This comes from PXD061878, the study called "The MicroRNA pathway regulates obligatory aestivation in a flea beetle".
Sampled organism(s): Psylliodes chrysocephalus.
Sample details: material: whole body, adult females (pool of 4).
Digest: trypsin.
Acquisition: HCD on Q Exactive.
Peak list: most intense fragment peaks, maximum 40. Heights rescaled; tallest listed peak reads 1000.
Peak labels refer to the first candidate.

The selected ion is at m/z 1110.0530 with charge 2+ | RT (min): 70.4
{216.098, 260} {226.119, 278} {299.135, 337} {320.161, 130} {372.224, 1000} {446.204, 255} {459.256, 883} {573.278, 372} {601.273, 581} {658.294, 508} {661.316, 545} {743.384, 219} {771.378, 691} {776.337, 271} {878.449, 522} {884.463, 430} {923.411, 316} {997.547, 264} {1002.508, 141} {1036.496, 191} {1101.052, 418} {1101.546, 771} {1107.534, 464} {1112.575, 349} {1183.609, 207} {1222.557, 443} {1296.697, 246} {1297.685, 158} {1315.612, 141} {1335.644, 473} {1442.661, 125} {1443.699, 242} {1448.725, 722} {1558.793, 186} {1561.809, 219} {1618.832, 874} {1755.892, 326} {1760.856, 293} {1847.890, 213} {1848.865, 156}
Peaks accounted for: 216.098 -> b2; 226.119 -> PQ internal; 299.135 -> b3-18; 372.224 -> y3; 446.204 -> b4-18; 459.256 -> y4; 573.278 -> a5; 601.273 -> b5; 658.294 -> b6; 661.316 -> y6; 743.384 -> a7; 771.378 -> b7; 776.337 -> y7; 878.449 -> y16^2; 884.463 -> b8; 923.411 -> y8; 997.547 -> b9; 1002.508 -> y18^2; 1036.496 -> y9; 1101.052 -> prec-18^2; 1101.546 -> prec-17^2; 1107.534 -> y10; 1112.575 -> b10; 1183.609 -> b11; 1222.557 -> y11; 1296.697 -> b12; 1335.644 -> y12; 1448.725 -> y13; 1558.793 -> b14; 1561.809 -> y14; 1618.832 -> y15; 1755.892 -> y16; 1760.856 -> b16; 1847.890 -> b17
Peptide matches: {"NTTFHGILLDALFDSDSPQK": 0.99}
Modifications: none
Molecular formula: C99H151N25O33
Monoisotopic mass: 2218.0906 Da
Error: +0.4 ppm
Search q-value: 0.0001
Protein match: Fatty acid synthase (PSYICH_LOCUS15116, A0A9P0DBQ1)
Position in protein: 1679-1698